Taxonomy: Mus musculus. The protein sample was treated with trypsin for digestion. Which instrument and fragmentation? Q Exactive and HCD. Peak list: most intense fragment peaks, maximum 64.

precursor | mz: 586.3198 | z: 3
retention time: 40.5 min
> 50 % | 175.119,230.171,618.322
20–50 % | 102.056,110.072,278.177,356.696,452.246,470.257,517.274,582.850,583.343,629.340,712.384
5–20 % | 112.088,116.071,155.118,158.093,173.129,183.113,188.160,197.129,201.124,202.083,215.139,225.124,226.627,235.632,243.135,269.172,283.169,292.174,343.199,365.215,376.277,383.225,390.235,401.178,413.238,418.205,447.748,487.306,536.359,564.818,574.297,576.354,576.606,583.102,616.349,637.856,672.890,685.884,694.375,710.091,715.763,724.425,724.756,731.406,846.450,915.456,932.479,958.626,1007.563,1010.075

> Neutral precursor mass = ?
1755.938 Da; that is (m/z − 1.00728) times 3.

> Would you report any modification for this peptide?
Yes, the peptide carries a TMT 6/10/11-plex tag on the N-terminus and oxidation on H1.

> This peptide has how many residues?
13 residues in total.

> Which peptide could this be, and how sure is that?
[+229.1629]-H[+15.9949]SLELSNLTVQDR
Assignment confidence: good, 90%

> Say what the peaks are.
  175.12 y1
  418.21 y3
  517.27 y4
  618.32 y5
  731.41 y6
  932.48 y8
  383.23 b1
  470.26 b2
  235.63 b2 2+
  583.34 b3
  292.17 b3 2+
  712.38 b4
  356.70 b4 2+
  413.24 b5 2+
  158.09 y1-NH3
  401.18 y3-NH3
  915.46 y8-NH3
  452.25 b2-H2O
  226.63 b2-H2O 2+
  283.17 b3-H2O 2+
  694.38 b4-H2O
  447.75 b6-H2O 2+
  173.13 internal-SL-CO
  183.11 internal-SL-H2O
  197.13 internal-LT-H2O
  201.12 internal-SL
  202.08 internal-SN
  215.14 internal-LT
  225.12 internal-LE-H2O
  243.14 internal-LE
  102.06 imm. E
  110.07 imm. H
  112.09 imm. R-NH3
  230.17 whole tag

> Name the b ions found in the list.
b1, b2, b3, b4 and b5.

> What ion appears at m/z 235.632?
The peak at m/z 235.632 comes from b2 2+, that is, the first 2 residues (HS), charge 2+.

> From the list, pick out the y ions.
y1, y3, y4, y5, y6 and y8.

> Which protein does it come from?
Titin (Ttn, A2ASS6), residues 4494 to 4506.